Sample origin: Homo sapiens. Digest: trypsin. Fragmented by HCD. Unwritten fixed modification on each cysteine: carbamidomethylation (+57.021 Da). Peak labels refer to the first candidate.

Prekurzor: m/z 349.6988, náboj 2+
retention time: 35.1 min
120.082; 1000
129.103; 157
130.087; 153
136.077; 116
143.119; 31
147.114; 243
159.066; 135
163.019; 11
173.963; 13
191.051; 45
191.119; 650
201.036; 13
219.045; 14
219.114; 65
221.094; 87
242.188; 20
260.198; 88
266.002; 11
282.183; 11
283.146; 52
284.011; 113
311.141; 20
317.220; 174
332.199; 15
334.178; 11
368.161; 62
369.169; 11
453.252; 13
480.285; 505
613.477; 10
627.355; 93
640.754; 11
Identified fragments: 147.114 [y1 +K], 260.198 [y2 +I], 317.220 [y3 +G], 480.285 [y4 +Y], 627.355 [y5 +F], 219.114 [b2 +AF], 129.103 [y1-H2O], 130.087 [y1-NH3], 242.188 [y2-H2O], 191.119 [a2], 221.094 [int(YG)], 283.146 [int(FY-CO)], 311.141 [int(FY)], 334.178 [int(YGI)], 368.161 [int(FYG)], 120.082 [imm. F], 136.077 [imm. Y]
Rank 1: AFYGIK, probability 65%; AFYGLK, probability 35%
Leucine and isoleucine cannot be told apart here.